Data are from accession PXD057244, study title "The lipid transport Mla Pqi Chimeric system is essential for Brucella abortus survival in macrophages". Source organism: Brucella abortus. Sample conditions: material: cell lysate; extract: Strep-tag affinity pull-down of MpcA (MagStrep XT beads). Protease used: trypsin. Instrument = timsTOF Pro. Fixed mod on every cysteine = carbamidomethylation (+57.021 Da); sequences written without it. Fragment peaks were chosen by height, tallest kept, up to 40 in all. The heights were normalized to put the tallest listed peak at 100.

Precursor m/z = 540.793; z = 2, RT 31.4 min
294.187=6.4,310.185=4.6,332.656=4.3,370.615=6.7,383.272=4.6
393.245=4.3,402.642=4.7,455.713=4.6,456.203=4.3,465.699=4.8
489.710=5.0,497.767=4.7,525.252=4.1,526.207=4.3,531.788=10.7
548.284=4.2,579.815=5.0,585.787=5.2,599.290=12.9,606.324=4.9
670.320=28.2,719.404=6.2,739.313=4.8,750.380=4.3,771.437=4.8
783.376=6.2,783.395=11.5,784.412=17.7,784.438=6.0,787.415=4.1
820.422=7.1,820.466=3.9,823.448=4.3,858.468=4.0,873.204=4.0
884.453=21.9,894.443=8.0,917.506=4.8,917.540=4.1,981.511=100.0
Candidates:
- VPTLAAM[+15.9949]AYK [very high, 99%]
Mods: oxidation on M7; Molecular formula: C49H81N11O14S; Share of listed intensity explained: 56%; Bond coverage: 5 of 9; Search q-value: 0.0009; Protein match: Citrate synthase (gltA, Q57CZ1); Protein positions: 169-178; Precursor neutral mass: 1079.571 Da
Peak annotations:
294.187=6.4 [?],310.185=4.6 [?],332.656=4.3 [?],370.615=6.7 [?],383.272=4.6 [?]
393.245=4.3 [b4-H2O],402.642=4.7 [?],455.713=4.6 [?],456.203=4.3 [?],465.699=4.8 [?]
489.710=5.0 [?],497.767=4.7 [?],525.252=4.1 [?],526.207=4.3 [?],531.788=10.7 [parent-H2O++]
548.284=4.2 [?],579.815=5.0 [?],585.787=5.2 [?],599.290=12.9 [y5],606.324=4.9 [y6-CH4SO]
670.320=28.2 [y6],719.404=6.2 [y7-CH4SO],739.313=4.8 [?],750.380=4.3 [?],771.437=4.8 [?]
783.376=6.2 [?],783.395=11.5 [y7],784.412=17.7 [?],784.438=6.0 [?],787.415=4.1 [?]
820.422=7.1 [?],820.466=3.9 [?],823.448=4.3 [?],858.468=4.0 [?],873.204=4.0 [?]
884.453=21.9 [y8],894.443=8.0 [?],917.506=4.8 [y9-CH4SO],917.540=4.1 [?],981.511=100.0 [y9]